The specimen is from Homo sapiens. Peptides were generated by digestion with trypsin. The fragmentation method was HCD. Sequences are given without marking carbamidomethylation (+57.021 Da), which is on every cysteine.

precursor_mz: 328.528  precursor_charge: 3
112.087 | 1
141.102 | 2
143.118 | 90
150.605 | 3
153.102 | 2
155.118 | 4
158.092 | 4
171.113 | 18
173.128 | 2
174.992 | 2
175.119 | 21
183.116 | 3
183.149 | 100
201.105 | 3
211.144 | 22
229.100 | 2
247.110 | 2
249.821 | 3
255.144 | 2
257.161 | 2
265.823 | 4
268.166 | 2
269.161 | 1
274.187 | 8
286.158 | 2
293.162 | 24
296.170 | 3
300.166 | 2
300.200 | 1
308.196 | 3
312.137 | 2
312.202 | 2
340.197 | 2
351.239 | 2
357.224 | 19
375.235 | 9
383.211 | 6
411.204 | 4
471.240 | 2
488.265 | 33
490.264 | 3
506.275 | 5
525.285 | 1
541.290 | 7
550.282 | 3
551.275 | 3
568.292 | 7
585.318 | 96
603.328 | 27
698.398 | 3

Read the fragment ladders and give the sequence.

Precursor m/z 328.528, charge 3+, neutral mass 982.562 Da.

Here is the y series, read from the C-terminus and starting from water plus a proton (19.018):
y1 175.119: +156.101 = R
y2 274.187: +99.068 = V
y3 375.235: +101.048 = T
y4 506.275: +131.040 = M
y5 603.328: +97.053 = P
MH+ minus the last y ion: 380.24 = a stretch of undetermined residues

The b ions, taken from the N-terminus, build up from a proton (1.007):
b2 171.113: +170.106 = maybe A + V, or G + L/I; order not shown
b3 268.166: +97.053 = P

Across the two ladders, b 268.166 to the complement of y 603.328: 113.08 = L/I

Together the steps give {170.106}PLPMTVR, with each open stretch written as its mass. I and L are not distinguished.

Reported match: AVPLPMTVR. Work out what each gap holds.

Gap 170.106 -> AV (170.106)
The peptide's calculated mass is 982.563 Da.

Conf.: 0.99
Fragment ions: imm R-NH3 at 112.087 | a2 at 143.118 | b2-H2O at 153.102 | y1-NH3 at 158.092 | b2 at 171.113 | y1 at 175.119 | int PL-CO at 183.149 | int PM-CO at 201.105 | int PL at 211.144 | int PM at 229.100 | y2-NH3 at 257.161 | b3 at 268.166 | y2 at 274.187 | y5-H2O++ at 293.162 | int PLP at 308.196 | y3-H2O at 357.224 | y3 at 375.235 | y4-H2O at 488.265 | y4 at 506.275 | y5-H2O at 585.318 | y5 at 603.328 | y6-H2O at 698.398